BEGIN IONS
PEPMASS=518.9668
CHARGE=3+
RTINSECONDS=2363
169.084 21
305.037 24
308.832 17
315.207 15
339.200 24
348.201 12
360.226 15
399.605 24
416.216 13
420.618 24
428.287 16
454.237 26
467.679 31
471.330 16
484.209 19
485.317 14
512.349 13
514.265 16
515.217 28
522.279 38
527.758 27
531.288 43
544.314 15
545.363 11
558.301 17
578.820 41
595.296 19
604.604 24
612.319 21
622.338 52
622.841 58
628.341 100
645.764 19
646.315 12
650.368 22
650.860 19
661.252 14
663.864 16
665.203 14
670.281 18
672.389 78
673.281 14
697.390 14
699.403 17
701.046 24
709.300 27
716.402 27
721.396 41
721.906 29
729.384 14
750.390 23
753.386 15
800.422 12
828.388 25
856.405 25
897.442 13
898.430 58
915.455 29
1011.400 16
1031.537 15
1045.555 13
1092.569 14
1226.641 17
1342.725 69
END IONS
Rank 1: IVVSIKDATPNGNVK (prob. 0.99)
PTMs: none; Formula: C68H119N19O22; Precursor mass error: +0.6 ppm; Intensity explained: 41%; Bonds covered: 11 of 14; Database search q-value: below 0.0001; Residues whose order the peaks leave open: N11-G12, N13-K15
Fragment ions: y_3 = 360.23, int(KDAT) = 416.22, int(VSIK) = 428.29, b_5 = 512.35, y_5-NH3 = 514.27, y_10++ = 522.28, y_5 = 531.29, y_11++ = 578.82, y_12++ = 622.34, y_12++ M+1 = 622.84, y_6 = 628.34, y_14++ = 721.40, y_7 = 729.38, y_8 = 800.42, y_9-H2O = 897.44, y_9-NH3 = 898.43, y_9 = 915.46, y_12-NH3 = 1226.64, y_13 = 1342.73

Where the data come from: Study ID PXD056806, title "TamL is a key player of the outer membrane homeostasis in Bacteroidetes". The sample comes from Flavobacterium johnsoniae. Sample details: medium: CYE medium. Proteolysis: trypsin. MS used: timsTOF Pro.